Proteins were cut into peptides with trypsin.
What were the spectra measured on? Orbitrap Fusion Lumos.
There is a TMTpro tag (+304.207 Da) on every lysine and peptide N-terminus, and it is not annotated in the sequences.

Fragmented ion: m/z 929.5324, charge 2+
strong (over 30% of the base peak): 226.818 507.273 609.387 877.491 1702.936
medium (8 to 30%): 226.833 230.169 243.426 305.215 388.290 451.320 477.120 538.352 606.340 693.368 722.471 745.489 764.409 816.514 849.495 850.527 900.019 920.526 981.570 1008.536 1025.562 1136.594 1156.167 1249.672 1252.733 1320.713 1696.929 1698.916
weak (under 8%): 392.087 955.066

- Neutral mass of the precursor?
  1857.050 Da, which is the difference m/z − 1.00728 multiplied by 2.

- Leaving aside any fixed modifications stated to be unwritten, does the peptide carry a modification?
  Nope.

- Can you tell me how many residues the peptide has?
  12 residues in total.

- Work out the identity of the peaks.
  451.32	y1
538.35	y2
609.39	y3
722.47	y4
850.53	y5
981.57	y6
1252.73	y9
507.27	b2
606.34	b3
693.37	b4
764.41	b5
877.49	b6
1008.54	b7
1136.59	b8
1249.67	b9
1320.71	b10
849.50	a6
920.53	precursor-18^2+
305.22	intact tag

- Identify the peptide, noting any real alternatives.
  SDVSALMQLASK [99%]

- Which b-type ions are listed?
  b2, b3, b4, b5, b6, b7, b8, b9 and b10.

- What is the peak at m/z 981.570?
  m/z 981.570 is identified as y6, representing the last 6 residues (MQLASK), charge 1+.

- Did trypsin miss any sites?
  No site was missed.

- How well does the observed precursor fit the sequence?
  m/z (calc) = 929.5336; error = -1.3 ppm.